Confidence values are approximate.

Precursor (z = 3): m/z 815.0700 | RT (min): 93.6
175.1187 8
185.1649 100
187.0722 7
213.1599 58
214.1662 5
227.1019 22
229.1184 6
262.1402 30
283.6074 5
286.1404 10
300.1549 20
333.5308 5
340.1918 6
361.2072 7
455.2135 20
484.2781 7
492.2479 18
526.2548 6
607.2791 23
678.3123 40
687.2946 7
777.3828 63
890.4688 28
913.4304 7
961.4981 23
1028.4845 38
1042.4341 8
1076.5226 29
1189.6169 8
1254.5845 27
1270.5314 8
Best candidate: IVEAAKADDDPELDALVADMVDK (prob. 0.99)
Monoisotopic mass: 2442.1836 Da; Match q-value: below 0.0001; Order not fixed by the main ion series: I1-V2, E3-A5, K6-D10, P11-E12, D22-K23
Identified fragments: 262.1402: y2, 361.2072: y3, 492.2479: y4, 607.2791: y5, 678.3123: y6, 777.3828: y7, 890.4688: y8, 961.4981: y9, 1076.5226: y10, 1189.6169: y11, 213.1599: b2, 484.2781: b5, 1028.4845: b10, 1254.5845: b12, 185.1649: a2, 187.0722: AD internal, 227.1019: PE internal, 229.1184: VE internal, 286.1404: VAD internal, 300.1549: VEA internal, 455.2135: DPEL internal, 526.2548: PELDA internal

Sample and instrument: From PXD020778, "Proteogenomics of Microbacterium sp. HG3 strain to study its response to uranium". Species: Microbacterium sp. Sample details: strain: HG3. Protein cleavage by trypsin. The spectra were recorded on Q Exactive HF.